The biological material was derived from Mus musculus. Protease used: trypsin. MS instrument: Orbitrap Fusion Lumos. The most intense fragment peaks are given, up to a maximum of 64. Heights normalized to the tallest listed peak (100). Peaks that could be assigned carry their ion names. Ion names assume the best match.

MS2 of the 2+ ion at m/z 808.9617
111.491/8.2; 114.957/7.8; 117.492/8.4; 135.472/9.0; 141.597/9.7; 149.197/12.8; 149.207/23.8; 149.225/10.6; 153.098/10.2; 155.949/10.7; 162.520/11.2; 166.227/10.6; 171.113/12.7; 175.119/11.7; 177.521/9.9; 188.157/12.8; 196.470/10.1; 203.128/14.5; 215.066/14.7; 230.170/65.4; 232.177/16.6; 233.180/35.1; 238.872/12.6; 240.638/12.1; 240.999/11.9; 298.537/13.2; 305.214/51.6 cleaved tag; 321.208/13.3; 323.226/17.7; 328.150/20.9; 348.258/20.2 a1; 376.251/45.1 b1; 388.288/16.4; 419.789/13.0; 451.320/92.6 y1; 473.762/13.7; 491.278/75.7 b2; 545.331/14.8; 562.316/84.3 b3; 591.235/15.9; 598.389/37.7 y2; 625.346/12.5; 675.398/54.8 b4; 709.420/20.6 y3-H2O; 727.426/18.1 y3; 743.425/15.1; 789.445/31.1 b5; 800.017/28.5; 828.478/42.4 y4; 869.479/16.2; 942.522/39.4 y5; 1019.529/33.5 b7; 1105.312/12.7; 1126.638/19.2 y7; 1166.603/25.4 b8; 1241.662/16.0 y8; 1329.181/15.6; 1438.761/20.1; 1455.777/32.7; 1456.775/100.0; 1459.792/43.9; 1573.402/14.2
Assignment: [+304.2071]-ADAINTEFK[+304.2071] (confident, 99%)
Modified residues: a TMTpro tag on the N-terminus and a TMTpro tag on K9; Formula: C60[13C]14H119N13[15N]4O22; Error: +1.3 ppm; Bonds covered: 8 of 8; Taxon: Mus musculus; Measured neutral mass: 1615.909 Da; Specificity: one end was not made by the enzyme